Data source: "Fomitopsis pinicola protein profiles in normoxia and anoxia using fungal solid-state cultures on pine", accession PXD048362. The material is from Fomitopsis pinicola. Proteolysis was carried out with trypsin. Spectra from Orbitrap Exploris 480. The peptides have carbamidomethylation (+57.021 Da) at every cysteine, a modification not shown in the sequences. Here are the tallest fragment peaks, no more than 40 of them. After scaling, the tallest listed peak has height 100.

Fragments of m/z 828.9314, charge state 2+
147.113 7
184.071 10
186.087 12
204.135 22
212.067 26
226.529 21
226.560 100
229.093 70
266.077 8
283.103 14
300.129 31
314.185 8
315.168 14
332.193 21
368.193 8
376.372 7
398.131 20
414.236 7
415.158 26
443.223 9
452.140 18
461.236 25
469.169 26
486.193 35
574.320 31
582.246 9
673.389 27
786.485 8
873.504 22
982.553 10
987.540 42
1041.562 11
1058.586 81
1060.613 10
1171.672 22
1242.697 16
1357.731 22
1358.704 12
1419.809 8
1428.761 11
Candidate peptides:
#1 NNADAIANSIVLEQGK - very strong, 99%
Modified residues: none
Calculated mass: 1655.8479 Da
Precursor mass error: +0.2 ppm
Explained intensity: 74%
Backbone bonds with an ion: 13 of 15
Protein: methylmalonate-semialdehyde dehydrogenase (CoA acylating) (FOMPIDRAFT_1141209, S8EI46)
Residues whose order the peaks leave open: S9-I10
Peaks accounted for: 147.113 = y1, 204.135 = y2, 332.193 = y3, 461.236 = y4, 574.320 = y5, 673.389 = y6, 873.504 = y8, 987.540 = y9, 1058.586 = y10, 1171.672 = y11, 1242.697 = y12, 1357.731 = y13, 1428.761 = y14, 229.093 = b2, 300.129 = b3, 415.158 = b4, 486.193 = b5, 315.168 = y3-NH3, 443.223 = y4-H2O, 1041.562 = y10-NH3, 212.067 = b2-NH3, 283.103 = b3-NH3, 398.131 = b4-NH3, 469.169 = b5-NH3, 582.246 = b6-NH3, 186.087 = internal-NA, 414.236 = internal-NSIV